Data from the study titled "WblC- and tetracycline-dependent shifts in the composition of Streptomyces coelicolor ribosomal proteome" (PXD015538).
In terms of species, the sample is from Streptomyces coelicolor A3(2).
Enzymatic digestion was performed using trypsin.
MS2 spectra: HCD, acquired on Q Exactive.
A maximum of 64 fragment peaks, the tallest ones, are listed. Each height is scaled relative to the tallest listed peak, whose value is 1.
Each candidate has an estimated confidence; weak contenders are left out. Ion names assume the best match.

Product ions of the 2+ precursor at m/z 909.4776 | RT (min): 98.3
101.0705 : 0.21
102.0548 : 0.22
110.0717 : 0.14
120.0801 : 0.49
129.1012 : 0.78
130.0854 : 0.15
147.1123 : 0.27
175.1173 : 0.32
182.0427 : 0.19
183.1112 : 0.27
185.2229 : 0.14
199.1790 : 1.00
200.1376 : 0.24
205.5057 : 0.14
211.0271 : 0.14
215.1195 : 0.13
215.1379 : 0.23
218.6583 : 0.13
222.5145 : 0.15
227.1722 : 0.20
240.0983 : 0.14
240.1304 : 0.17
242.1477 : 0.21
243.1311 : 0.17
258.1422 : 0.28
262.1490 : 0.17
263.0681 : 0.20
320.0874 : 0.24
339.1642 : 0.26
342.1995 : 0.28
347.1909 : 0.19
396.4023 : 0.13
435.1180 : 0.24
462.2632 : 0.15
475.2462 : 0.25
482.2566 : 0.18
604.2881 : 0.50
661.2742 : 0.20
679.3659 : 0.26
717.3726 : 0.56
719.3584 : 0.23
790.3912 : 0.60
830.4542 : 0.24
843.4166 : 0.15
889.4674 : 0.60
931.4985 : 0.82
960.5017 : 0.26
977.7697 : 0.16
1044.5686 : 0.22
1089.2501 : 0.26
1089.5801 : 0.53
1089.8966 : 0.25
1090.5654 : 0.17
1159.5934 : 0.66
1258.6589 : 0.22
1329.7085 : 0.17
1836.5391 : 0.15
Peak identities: 147.11: y1, 347.19: y3, 475.25: y4, 604.29: y5, 717.37: y6, 830.45: y7, 931.50: y8, 1044.57: y9, 1329.71: y12, 227.17: b2, 342.20: b3, 661.27: b6, 129.10: y1-H2O, 130.09: y1-NH3, 258.14: y2-H2O, 482.26: b5-CH4SO, 199.18: a2, 320.09: internal-DM[Oxidation]G, 101.07: Imm-Q, 102.05: Imm-E
Sequence: ILDM[Oxidation]GDLLTLIEQAEK
Estimated confidence: 99%
Next best: none in contention
Elemental formula: C79H136N18O28S; Calculated monoisotopic mass: 1816.9492 Da; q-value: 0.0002; Protein: Signal recognition particle protein (ffh, O69874); Measured neutral mass: 1816.941 Da